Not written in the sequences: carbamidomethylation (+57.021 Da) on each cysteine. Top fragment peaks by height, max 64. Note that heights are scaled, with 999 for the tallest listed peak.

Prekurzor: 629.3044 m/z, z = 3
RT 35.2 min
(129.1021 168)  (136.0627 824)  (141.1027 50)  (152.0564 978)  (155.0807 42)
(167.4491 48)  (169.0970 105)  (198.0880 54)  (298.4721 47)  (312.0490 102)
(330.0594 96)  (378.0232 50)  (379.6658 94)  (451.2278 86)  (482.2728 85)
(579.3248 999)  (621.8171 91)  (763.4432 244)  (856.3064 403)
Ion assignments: y(4) at 482.2728, y(5) +P at 579.3248, y(7) +AL at 763.4432, b(7) at 856.3064, y(1)-H2O at 129.1021, b(7)-H3PO4++ at 379.6658
First choice: RGS(+79.97)M(+15.99)EQAPAVALPPTHK
Conf.: high
Alternatives: none
Elemental formula: C77H129N24O27PS | Calculated monoisotopic mass: 1884.8917 Da | Precursor mass error: -0.2 ppm | Share of listed intensity explained: 44% | Bonds covered: 4 of 16 | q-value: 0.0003 | Protein's organism: Homo sapiens | Stretches of unproven order: R1-A7, P8-V10, A11-L12, P14-K17

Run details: The sample was taken from Homo sapiens. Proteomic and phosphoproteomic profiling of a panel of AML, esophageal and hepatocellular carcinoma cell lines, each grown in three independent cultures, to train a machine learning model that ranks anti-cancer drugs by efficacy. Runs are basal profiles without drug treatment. Sample details: material: cancer cell line. The protease used was trypsin. Analysis was carried out on Q Exactive Plus.